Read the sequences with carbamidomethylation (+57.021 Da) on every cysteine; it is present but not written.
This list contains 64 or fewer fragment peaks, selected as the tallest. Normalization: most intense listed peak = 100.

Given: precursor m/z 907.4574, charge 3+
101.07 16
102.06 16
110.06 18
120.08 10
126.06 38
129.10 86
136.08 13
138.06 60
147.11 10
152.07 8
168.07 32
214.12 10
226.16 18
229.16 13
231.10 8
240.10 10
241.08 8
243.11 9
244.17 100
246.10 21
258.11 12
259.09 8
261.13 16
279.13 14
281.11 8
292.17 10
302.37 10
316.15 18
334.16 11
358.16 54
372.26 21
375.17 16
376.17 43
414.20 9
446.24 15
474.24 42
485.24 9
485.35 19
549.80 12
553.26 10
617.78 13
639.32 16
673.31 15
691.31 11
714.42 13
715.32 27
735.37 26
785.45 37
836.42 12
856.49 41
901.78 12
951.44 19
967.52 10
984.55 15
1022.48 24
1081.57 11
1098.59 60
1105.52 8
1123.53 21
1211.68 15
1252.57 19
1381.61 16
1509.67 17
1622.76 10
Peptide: KYTENVTDATEEQINQAANDLKPK
Posterior probability: 99%
Mods: none | Protein's organism: Legionella pneumophila | Residues whose order the peaks leave open: K1-Y2, T3-V6, N19-D20
Marked peaks:
- y2+, 244.17
- y1-H2O+, 129.10
- y10+, 1098.59
- y8+, 856.49
- y7+, 785.45
- b6+, 735.37
- b9+, 1022.48
- b10+, 1123.53
- y3+, 372.26
- y4+, 485.35
- b11+, 1252.57
- b8+, 951.44
- y2-H2O+, 226.16
- VTD internal, 316.15
- b13+, 1509.67
- b12+, 1381.61
- Imm-Q, 101.07
- Imm-E, 102.06
- y11+, 1211.68
- y9+, 984.55
- b11-H2O++, 617.78
- Imm-Y, 136.08
- y6+, 714.42
- y10++, 549.80
- b7+, 836.42
- prec-NH3+++, 901.78
- EQ internal, 258.11
- b12++, 691.31
- y10-NH3+, 1081.57
- EQ-H2O internal, 240.10
- b10-H2O++, 553.26
- y1+, 147.11
- NV internal, 214.12
- y9-NH3+, 967.52
- b14+, 1622.76
- b2+, 292.17
- ANDL internal, 414.20
- NQ internal, 243.11
- EQIN internal, 485.24
- b10-H2O+, 1105.52
- TE internal, 231.10
- EE-H2O internal, 241.08
- EE internal, 259.09

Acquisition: The sample was prepared from Legionella pneumophila. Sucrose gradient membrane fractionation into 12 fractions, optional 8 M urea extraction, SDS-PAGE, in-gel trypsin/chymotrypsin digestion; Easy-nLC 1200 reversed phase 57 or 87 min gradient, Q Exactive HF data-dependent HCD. Digestion of the proteins employed trypsin. These are HCD spectra.